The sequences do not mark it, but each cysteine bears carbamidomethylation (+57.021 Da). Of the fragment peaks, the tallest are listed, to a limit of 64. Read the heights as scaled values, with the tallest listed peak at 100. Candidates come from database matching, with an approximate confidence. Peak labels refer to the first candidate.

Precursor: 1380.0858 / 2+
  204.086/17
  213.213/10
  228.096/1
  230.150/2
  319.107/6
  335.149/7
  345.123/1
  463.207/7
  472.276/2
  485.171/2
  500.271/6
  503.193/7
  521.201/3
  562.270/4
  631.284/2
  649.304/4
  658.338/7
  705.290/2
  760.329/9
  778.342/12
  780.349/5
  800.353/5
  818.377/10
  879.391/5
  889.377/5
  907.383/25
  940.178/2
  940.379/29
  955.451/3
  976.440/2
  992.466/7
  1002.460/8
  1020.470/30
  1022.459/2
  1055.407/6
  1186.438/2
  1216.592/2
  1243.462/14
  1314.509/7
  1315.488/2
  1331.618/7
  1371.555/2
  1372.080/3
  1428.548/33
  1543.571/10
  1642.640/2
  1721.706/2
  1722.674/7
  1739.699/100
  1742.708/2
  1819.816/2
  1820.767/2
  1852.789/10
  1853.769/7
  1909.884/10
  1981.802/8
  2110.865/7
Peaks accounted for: y2 335.149, y3 463.207, y4 562.270, y6 780.349, y7 940.379, y8 1055.407, y9 1186.438, y10 1243.462, y11 1314.509, y12 1428.548, y13 1543.571, y14 1642.640, y15 1739.699, y16 1852.789, y17 1981.802, y18 2110.865, b5 521.201, b6 649.304, b7 778.342, b8 907.383, b9 1020.470, b11 1216.592, b12 1331.618, y15-18 1721.706, y15-17 1722.674, b3-18 345.123, b5-18 503.193, b6-18 631.284, b7-18 760.329, b8-18 889.377, b9-18 1002.460, a8 879.391, a9 992.466, p-17^2+ 1371.555, internal TK 230.150, internal TCG 319.107, internal KEEI 500.271
Proposed sequence: TTCGTKEEIPVDNAGMDCSMVQCR [confident, 99%]
Mods: only the fixed ones
Monoisotopic mass: 2758.1489 Da
Share of listed intensity explained: 82%
Taxon: Dreissena polymorpha
Neutral mass: 2758.157 Da

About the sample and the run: The material is from Dreissena polymorpha. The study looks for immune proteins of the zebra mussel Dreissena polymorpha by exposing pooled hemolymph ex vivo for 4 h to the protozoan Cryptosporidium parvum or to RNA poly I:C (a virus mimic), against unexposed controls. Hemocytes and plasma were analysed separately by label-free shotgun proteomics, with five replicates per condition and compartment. The sample was digested using trypsin. Note that the instrument was Q Exactive HF.